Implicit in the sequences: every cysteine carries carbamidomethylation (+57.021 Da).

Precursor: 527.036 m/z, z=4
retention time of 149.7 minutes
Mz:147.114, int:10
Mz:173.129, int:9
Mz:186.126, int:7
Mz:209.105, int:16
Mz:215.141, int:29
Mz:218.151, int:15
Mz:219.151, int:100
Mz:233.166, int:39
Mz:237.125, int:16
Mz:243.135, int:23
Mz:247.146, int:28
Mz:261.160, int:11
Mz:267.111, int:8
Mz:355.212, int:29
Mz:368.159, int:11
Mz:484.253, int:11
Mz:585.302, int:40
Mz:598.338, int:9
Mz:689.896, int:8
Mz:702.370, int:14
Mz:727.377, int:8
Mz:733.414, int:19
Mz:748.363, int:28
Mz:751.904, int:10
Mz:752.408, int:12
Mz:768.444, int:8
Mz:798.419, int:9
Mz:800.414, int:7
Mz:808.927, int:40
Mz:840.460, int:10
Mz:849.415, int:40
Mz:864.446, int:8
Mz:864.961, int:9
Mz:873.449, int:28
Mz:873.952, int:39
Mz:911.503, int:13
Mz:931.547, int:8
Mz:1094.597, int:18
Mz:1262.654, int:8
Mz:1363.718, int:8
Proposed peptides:
- VFLENVIRDAVTYTEHAK, near certain
Bonds covered: 12 of 17 | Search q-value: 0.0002
Annotated peaks: 147.114 y(1), 209.105 int(HA), 215.141 int(LE-CO), 218.151 y(2), 219.151 a(2), 233.166 int(FL-CO), 243.135 int(LE), 247.146 b(2), 261.160 int(FL), 267.111 int(EH), 355.212 y(3), 368.159 int(TEH), 484.253 y(4), 585.302 y(5), 702.370 y(12)++, 748.363 y(6), 751.904 y(13)++, 752.408 b(13)-NH3++, 800.414 y(14)-NH3++, 808.927 y(14)++, 849.415 y(7), 864.446 y(15)-H2O++, 873.449 y(15)++, 873.952 y(15)++ isotope

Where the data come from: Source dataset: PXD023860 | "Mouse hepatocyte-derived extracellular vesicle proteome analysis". The analysed material came from Mus musculus. Enzymatic digestion was performed using trypsin. Acquisition was done on Q Exactive.